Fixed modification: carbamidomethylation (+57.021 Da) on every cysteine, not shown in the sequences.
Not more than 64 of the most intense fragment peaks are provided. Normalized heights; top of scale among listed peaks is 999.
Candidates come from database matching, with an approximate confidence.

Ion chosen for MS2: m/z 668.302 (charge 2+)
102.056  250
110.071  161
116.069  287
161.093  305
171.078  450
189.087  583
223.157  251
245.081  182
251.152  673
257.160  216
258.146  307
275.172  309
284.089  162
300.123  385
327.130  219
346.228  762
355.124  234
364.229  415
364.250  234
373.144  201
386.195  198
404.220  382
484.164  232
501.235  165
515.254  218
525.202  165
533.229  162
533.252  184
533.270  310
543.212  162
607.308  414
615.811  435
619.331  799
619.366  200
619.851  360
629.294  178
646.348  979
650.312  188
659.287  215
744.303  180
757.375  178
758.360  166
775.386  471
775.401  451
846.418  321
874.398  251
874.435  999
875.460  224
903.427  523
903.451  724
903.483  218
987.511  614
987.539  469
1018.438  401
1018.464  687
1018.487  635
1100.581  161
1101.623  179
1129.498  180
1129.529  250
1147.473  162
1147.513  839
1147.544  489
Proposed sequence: STEDGAELEEQK (99%)
PTMs: none; Source protein: Protein AHNAK2 (AHNAK2, Q8IVF2); Residues: 5714-5725; Taxon: Homo sapiens; Precursor neutral mass: 1334.589 Da; Residues whose order the peaks leave open: S1-T2, Q11-K12
Peak assignments: immonium E 102.06; a2+ 161.09; b2-H2O+ 171.08; b2+ 189.09; y2-H2O+ 257.16; y2-NH3+ 258.15; y2+ 275.17; b3-H2O+ 300.12; y3+ 404.22; y4-H2O+ 515.25; y4+ 533.25; b6-H2O+ 543.21; y5+ 646.35; prec-H2O++ 659.29; y6-H2O+ 757.38; y6-NH3+ 758.36; y6+ 775.39; y7+ 846.42; y8+ 903.45; y9+ 1018.46; y10-H2O+ 1129.50; y10+ 1147.51

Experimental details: This sample is of Homo sapiens origin. Enzymatic digestion was performed using trypsin. Instrument used: TripleTOF 5600.